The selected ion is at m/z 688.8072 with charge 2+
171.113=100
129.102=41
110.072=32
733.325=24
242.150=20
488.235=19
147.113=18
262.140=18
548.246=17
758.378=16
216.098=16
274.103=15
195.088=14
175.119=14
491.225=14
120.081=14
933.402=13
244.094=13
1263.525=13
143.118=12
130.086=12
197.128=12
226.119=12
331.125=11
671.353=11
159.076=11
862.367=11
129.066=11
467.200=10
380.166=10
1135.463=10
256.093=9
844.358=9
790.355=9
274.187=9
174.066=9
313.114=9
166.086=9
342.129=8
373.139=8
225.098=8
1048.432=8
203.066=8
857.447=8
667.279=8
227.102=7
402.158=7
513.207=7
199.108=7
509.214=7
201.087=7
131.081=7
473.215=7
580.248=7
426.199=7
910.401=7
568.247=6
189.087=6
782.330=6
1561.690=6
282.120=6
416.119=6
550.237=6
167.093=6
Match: IGASDAEGQGHSTF (confidence 99%)
PTMs: none | Calculated mass: 1375.6004 Da | Mass error: -0.4 ppm | Explained intensity: 57% | Bonds covered: 10 of 13 | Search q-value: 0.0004 | Observed mass: 1375.600 Da
Marked peaks: Imm-H = 110.07, Imm-F = 120.08, int(GA) = 129.07, int(AS-CO) = 131.08, a2 = 143.12, int(AS) = 159.08, y1 = 166.09, int(GH-CO) = 167.09, b2 = 171.11, int(ST) = 189.09, int(GH) = 195.09, int(AE) = 201.09, int(SD) = 203.07, int(GAS) = 216.10, int(HS) = 225.10, b3 = 242.15, int(ASD-H2O) = 256.09, int(ASD) = 274.10, int(GHS) = 282.12, int(GASD) = 331.13, int(GQGH) = 380.17, b5-H2O = 426.20, y4-H2O = 473.22, y4 = 491.23, y5 = 548.25, y7 = 733.33, y8-H2O = 844.36, y8 = 862.37, y9 = 933.40, y10 = 1048.43, y11 = 1135.46, y13 = 1263.53

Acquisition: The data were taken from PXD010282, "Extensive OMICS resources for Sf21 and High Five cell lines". The study's record names Spodoptera frugiperda and Trichoplusia ni. Sample details: strain: Sf21; material: cells; extract: tryptic peptides, high pH reversed-phase prefractionated; method: MaxQuant Andromeda peak list, HCD FTMS. Proteins were subjected to digestion with trypsin. Note that fragments of known charge are reported as if singly charged.